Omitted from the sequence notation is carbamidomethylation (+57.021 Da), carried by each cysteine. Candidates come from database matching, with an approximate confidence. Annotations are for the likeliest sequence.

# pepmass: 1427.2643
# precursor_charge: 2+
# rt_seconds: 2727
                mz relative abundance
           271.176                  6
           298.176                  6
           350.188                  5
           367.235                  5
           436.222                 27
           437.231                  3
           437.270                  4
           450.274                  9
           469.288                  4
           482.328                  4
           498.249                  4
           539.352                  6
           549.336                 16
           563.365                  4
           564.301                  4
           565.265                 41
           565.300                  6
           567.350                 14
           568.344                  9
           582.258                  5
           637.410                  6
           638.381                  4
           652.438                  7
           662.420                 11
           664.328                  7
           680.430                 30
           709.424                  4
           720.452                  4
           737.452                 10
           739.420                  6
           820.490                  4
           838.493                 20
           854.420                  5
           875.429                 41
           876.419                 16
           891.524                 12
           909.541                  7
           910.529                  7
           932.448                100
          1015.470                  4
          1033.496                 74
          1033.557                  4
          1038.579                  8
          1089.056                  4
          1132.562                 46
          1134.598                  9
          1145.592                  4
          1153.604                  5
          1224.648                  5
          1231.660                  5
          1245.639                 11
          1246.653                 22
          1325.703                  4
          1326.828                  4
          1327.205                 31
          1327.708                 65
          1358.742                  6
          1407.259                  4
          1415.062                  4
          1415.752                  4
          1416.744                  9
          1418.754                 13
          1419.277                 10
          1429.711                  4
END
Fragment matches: [(436.222, "y4"), (565.265, "y5"), (664.328, "y6"), (875.429, "y8"), (932.448, "y9"), (1033.496, "y10"), (1132.562, "y11"), (1245.639, "y12"), (1358.742, "y13"), (1415.752, "y14"), (1327.205, "y27²⁺"), (298.176, "b3"), (567.350, "b6"), (680.430, "b7"), (737.452, "b8"), (838.493, "b9"), (909.541, "b10"), (1038.579, "b11"), (1153.604, "b12"), (1224.648, "b13"), (1325.703, "b14"), (1015.470, "y10-H2O"), (549.336, "b6-H2O"), (662.420, "b7-H2O"), (820.490, "b9-H2O"), (891.524, "b10-H2O"), (539.352, "a6"), (652.438, "a7"), (1418.754, "precursor-NH3²⁺"), (367.235, "internal PVGI"), (1327.708, "y27²⁺+i")]
Top hit: TVPVGILGTAEDATLGLIVTGPNVESAMK
Conf.: 99%
Elemental formula: C125H213N31O42S | Precursor mass error: -2.3 ppm | Share of listed intensity explained: 76% | Bonds covered: 21 of 28 | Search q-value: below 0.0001 | Neutral mass: 2852.514 Da

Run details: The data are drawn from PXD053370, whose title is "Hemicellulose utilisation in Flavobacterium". The biological source of the sample is Flavobacterium sp. F52. Sample conditions: strain: DSM2064 (UW101); material: whole cells; medium: minimal A medium with glucose. The peptides come from proteins digested with trypsin. MS instrument: Orbitrap Fusion.